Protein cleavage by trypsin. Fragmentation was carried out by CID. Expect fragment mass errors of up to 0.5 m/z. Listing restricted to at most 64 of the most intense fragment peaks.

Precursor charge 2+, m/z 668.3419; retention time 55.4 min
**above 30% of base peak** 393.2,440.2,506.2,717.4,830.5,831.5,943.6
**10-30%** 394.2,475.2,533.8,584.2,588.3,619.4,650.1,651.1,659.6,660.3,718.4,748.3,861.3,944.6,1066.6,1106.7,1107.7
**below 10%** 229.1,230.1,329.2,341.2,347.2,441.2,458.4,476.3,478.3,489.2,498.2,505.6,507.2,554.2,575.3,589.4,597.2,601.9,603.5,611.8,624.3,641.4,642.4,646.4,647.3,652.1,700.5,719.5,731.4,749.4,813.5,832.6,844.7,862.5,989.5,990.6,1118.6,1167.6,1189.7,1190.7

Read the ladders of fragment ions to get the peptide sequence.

Precursor m/z = 668.3419, charge = 2+, neutral mass = 1334.669 Da.

The y ladder begins at 19.018 (water plus a proton) and is read from the C-terminus:
y(n) 347.2: +328.2 = a stretch that the mass alone does not identify
y(n) 475.2: +128.0 = K/Q
y(n) 588.3: +113.1 = L/I
y(n) 717.4: +129.1 = E
y(n) 830.5: +113.1 = L/I
y(n) 943.6: +113.1 = L/I
y(n) 1106.7: +163.1 = Y
Step from the final y ion to the whole peptide (MH+): 229.0 = perhaps D + N, or K/Q + T (order unknown)

b-ion series, N-terminus onward, starting at 1.007 (a proton):
b2 230.1: +229.1 = perhaps D + N, or K/Q + T (order unknown)
b3 393.2: +163.1 = Y
b4 506.2: +113.0 = L/I
b5 619.4: +113.2 = L/I
b6 748.3: +128.9 = E
b7 861.3: +113.0 = L/I
b8 989.5: +128.2 = K/Q
b9 1118.6: +129.1 = E
b10 1189.7: +71.1 = A
Delta mass, final b ion to full peptide (MH+ minus water): 128.0 = K/Q

What the steps support is [229.1 Da]YLLEL(K/Q)EA(K/Q); they leave the rest open. Mass does not tell L from I, so L stands for either.

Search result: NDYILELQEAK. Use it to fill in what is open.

229.1 = ND (calculated 229.070)
Its calculated mass is 1334.672 Da, and the precursor gives 1334.669.

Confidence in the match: firm, 99%
Peaks accounted for:
b2	230.1
y3-H2O	329.2
y3	347.2
b3	393.2
b3 13C	394.2
y4	475.2
y4 13C	476.3
a4	478.3
b4-NH3	489.2
b4	506.2
b4 13C	507.2
y5	588.3
y5 13C	589.4
b5	619.4
p-H2O^2	659.6
p-NH3^2	660.3
y6	717.4
y6 13C	718.4
b6-NH3	731.4
b6	748.3
b6 13C	749.4
y7-NH3	813.5
y7	830.5
y7 13C	831.5
b7	861.3
b7 13C	862.5
y8	943.6
y8 13C	944.6
b8	989.5
b8 13C	990.6
y9	1106.7
b9	1118.6
b10	1189.7
b10 13C	1190.7